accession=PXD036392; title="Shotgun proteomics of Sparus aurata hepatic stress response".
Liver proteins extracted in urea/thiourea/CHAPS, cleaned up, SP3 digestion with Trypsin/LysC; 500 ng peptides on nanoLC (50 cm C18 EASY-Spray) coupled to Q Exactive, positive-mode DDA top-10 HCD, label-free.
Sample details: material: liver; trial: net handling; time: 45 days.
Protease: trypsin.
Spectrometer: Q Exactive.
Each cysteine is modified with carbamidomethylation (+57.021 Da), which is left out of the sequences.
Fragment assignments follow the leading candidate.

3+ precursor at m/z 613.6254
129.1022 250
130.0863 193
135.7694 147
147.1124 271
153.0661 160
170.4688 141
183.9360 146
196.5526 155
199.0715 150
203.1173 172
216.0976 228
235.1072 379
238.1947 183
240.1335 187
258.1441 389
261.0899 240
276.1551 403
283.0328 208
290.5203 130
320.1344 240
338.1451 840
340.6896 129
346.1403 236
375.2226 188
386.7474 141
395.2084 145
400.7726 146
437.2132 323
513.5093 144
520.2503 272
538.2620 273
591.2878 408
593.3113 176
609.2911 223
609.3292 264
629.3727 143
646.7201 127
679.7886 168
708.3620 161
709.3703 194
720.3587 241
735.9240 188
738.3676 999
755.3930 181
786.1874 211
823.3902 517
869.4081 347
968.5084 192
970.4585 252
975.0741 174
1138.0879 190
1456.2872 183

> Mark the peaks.
y1 (147.1124), y2 (276.1551), y3 (375.2226), y5 (609.3292), y6 (738.3676), y7 (869.4081), b3 (338.1451), b4 (437.2132), b5 (538.2620), b6 (609.2911), b7 (708.3620), b8 (823.3902), b9 (970.4585), y1-H2O (129.1022), y1-NH3 (130.0863), y2-H2O (258.1441), y6-H2O (720.3587), b3-H2O (320.1344), b5-H2O (520.2503), b6-H2O (591.2878), int. SF (235.1072), int. ME (261.0899)

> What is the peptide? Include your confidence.
1. AEHVTAVDFMESFVEK (0.99)

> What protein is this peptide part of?
phosphoethanolamine N-methyltransferase (pmt, A0A671VYI3), residues 71 to 86.

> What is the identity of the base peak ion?
What appears at m/z 738.3676 is y6, namely the last 6 residues (ESFVEK), charge 1+.

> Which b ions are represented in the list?
b3, b4, b5, b6, b7, b8 and b9.